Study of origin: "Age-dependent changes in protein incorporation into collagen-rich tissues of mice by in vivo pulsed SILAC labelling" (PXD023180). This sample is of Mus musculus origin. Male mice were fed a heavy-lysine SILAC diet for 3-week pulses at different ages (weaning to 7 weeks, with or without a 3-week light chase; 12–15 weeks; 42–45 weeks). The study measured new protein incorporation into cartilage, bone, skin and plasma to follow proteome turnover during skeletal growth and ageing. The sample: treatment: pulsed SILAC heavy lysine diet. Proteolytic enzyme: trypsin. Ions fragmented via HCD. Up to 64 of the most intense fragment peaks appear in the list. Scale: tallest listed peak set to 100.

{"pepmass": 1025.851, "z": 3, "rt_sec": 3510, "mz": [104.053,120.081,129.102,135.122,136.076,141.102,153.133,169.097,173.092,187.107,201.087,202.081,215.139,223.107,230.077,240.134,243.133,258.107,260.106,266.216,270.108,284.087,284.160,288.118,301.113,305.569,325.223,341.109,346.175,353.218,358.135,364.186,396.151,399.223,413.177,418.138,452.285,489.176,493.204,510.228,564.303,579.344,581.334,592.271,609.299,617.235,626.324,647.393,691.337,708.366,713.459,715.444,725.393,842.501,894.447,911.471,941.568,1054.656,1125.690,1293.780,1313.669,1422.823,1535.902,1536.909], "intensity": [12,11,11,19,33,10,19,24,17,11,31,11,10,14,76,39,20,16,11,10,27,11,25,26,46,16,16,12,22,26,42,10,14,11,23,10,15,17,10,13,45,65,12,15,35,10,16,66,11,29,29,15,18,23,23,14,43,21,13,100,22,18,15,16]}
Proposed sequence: NDAGMQEC(+57.02)YATLSVLEPAAIVEK(+6.02)PESIK(+6.02) (very strong, 99%)
Formula: C120[13C]12H215N33O46S2 | Calculated mass: 3074.5343 Da | Cleavages seen: 16 of 27 | From protein: Titin (Ttn, A2ASS6) | Protein positions: 8457-8484 | Taxon: Mus musculus | Observed mass: 3074.531 Da
Fragment annotation: [(153.133, "y1 +K(+6.02)"), (266.216, "y2 +I"), (579.344, "y5 +PES"), (713.459, "y6 +K(+6.02)"), (842.501, "y7 +E"), (941.568, "y8 +V"), (1054.656, "y9 +I"), (1125.690, "y10 +A"), (1293.780, "y12 +PA"), (647.393, "y12 2+"), (1422.823, "y13 +E"), (1535.902, "y14 +L"), (230.077, "b2 +ND"), (301.113, "b3 +A"), (358.135, "b4 +G"), (489.176, "b5 +M"), (617.235, "b6 +Q"), (135.122, "y1-H2O"), (284.087, "b3-NH3"), (341.109, "b4-NH3"), (202.081, "a2"), (141.102, "int. PA-CO"), (169.097, "int. PA"), (173.092, "int. AT"), (187.107, "int. SV"), (215.139, "int. TL"), (240.134, "int. PAA"), (243.133, "int. LE"), (258.107, "int. QE"), (260.106, "int. MQ"), (353.218, "int. PAAI"), (418.138, "int. QEC(+57.02)"), (452.285, "int. PAAIV"), (104.053, "imm. M"), (136.076, "imm. Y"), (1536.909, "y14 isotope")]